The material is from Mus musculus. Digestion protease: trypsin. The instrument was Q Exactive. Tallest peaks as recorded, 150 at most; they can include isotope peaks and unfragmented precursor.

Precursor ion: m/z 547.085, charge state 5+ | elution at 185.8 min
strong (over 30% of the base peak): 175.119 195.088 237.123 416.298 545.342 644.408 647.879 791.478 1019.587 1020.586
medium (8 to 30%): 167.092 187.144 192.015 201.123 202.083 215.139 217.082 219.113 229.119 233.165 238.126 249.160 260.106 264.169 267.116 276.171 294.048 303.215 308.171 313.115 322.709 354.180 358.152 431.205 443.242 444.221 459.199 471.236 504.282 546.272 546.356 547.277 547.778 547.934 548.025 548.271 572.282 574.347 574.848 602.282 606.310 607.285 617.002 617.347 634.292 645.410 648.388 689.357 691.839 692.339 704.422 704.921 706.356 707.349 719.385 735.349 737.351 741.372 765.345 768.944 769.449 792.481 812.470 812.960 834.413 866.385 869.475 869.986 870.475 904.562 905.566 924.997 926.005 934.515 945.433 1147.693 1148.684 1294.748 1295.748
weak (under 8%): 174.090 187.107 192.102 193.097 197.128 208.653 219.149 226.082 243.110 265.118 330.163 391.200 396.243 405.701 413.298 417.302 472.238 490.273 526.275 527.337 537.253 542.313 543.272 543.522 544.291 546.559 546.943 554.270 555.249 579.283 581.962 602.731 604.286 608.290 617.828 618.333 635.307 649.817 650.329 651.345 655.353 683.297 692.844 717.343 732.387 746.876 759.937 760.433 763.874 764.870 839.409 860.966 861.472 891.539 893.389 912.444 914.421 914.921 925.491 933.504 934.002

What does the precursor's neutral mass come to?
2730.389 Da, obtained as 5 × (m/z − 1.00728).

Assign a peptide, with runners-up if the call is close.
TYGHLYMQNSELFKDLFVELKR (near certain)

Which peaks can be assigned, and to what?
167.092  internal GH-CO
175.119  y1
195.088  internal GH
201.123  internal DL-CO
202.083  internal NS
208.653  y3++
217.082  internal SE
229.119  internal DL
237.123  a2
238.126  a2 13C
243.110  internal QN
260.106  internal MQ
264.169  y4-H2O++
265.118  b2
276.171  internal FK
303.215  y2
308.171  internal GHL
322.709  y5++
330.163  internal SEL
358.152  internal YGH
391.200  internal FKD
396.243  y6++
416.298  y3
417.302  y3 13C
431.205  a4
459.199  b4
471.236  internal YGHL
472.238  internal YGHL 13C
504.282  internal LFKD
527.337  y4-H2O
544.291  a5
545.342  y4
554.270  b5-H2O
572.282  b5
574.347  y9++
574.848  y9++ 13C
644.408  y5
645.410  y5 13C
647.879  y10++
704.422  y11++
704.921  y11++ 13C
707.349  a6
717.343  b6-H2O
735.349  b6
759.937  y12-H2O++
760.433  y12-H2O++ 13C
768.944  y12++
769.449  y12++ 13C
791.478  y6
792.481  y6 13C
812.470  y13++
860.966  y14-NH3++
861.472  y14-NH3++ 13C
866.385  b7
869.475  y14++
904.562  y7
905.566  y7 13C
914.421  b15++
914.921  b15++ 13C
924.997  y15-NH3++
925.491  y15-NH3++ 13C
933.504  y15++
934.002  y15++ 13C
1019.587  y8
1020.586  y8 13C
1147.693  y9
1294.748  y10
1295.748  y10 13C

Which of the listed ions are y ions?
y1, y2, y3, y4, y5, y6, y7, y8, y9, y10, y11, y12, y13, y14 and y15.

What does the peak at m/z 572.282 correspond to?
mz=572.282; ion=b5; description=the first 5 residues (TYGHL), charge 1+

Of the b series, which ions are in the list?
b2, b4, b5, b6, b7 and b15.